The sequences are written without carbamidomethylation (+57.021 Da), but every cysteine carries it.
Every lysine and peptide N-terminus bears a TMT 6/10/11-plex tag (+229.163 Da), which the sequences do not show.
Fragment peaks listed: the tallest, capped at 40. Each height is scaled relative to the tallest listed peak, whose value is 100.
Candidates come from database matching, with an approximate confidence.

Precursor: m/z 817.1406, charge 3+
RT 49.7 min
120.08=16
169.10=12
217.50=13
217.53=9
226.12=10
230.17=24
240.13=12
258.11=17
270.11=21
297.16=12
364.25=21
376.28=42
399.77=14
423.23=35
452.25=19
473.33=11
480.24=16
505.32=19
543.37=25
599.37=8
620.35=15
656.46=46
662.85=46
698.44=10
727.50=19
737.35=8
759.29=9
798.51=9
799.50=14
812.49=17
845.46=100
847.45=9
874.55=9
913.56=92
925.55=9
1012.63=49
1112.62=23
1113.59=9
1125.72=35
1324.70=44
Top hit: TVLIAADVLPDGPLPQDEK (0.99)
Chemical formula: C105[13C]8H187N23[15N]2O34; Calculated monoisotopic mass: 2448.3881 Da; Intensity explained: 73%; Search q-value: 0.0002; From protein: Coiled-coil domain-containing protein 134 (Ccdc134, Q5M862); Organism: Rattus norvegicus; Observed mass: 2448.400 Da
Assignments:
  226.12 internal PQ
  230.17 tag ion
  258.11 internal AAD
  270.11 internal PDG
  376.28 y1+
  423.23 y5++
  480.24 internal PDGPL
  505.32 y2+
  543.37 b3+
  620.35 y3+
  656.46 b4+
  662.85 y10++
  727.50 b5+
  845.46 y5+
  913.56 b7+
  1012.63 b8+
  1112.62 y8+
  1125.72 b9+
  1324.70 y10+

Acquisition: Sample source (organism): Rattus norvegicus. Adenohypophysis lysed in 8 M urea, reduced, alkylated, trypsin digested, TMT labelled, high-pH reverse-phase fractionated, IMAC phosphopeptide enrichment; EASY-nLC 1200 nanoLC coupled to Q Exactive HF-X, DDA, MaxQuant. Sample conditions: material: adenohypophysis; multiplexed conditions: negative control and GnRH (gonadorelin) treated. The protease used was trypsin. Note that fragmentation was by HCD.